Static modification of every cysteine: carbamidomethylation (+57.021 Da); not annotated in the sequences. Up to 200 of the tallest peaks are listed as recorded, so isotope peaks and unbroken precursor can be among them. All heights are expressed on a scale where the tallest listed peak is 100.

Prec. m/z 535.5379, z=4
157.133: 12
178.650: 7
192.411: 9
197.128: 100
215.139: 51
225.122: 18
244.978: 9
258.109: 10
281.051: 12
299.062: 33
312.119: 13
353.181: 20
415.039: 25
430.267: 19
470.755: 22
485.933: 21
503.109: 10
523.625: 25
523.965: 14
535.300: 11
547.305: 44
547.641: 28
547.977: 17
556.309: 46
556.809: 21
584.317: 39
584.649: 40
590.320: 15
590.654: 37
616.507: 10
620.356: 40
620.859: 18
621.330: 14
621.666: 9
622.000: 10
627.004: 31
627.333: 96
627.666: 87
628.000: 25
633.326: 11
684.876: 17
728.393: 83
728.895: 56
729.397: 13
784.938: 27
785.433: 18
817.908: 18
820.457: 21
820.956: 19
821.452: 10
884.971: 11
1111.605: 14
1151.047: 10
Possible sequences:
- EIQEALSEKPTREPTPSVK - 90%
Molecular formula: C92H155N25O33 | Mass error: +0.3 ppm | Cleavages seen: 8 of 18 | Source protein: DNA-directed RNA polymerase III subunit RPC4 (RPC53, P25441) | Organism: Saccharomyces cerevisiae | Precursor neutral mass: 2138.122 Da | Stretches of unproven order: E1-Q3, P10-T15, P16-K19
Ions assigned: [(215.139, "a2"), (225.122, "b2-18"), (258.109, "internal QE"), (353.181, "b3-18"), (430.267, "y4"), (485.933, "y13^3"), (523.625, "y14^3"), (547.305, "y15^3"), (547.641, "y15^3 M+1"), (547.977, "y15^3 M+2"), (556.309, "y10^2"), (556.809, "y10^2 M+1"), (590.320, "y16^3"), (620.356, "y11^2"), (620.859, "y11^2 M+1"), (684.876, "y12^2"), (728.393, "y13^2"), (728.895, "y13^2 M+1"), (729.397, "y13^2 M+2"), (784.938, "y14^2"), (785.433, "y14^2 M+1"), (820.457, "y15^2"), (820.956, "y15^2 M+1"), (821.452, "y15^2 M+2"), (884.971, "y16^2"), (1111.605, "y10")]

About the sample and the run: The sample analysed here came from Saccharomyces cerevisiae. Experimental condition: method: Orbitrap Fusion Lumos, C-terminal FLAG tag dataset. enzyme=trypsin.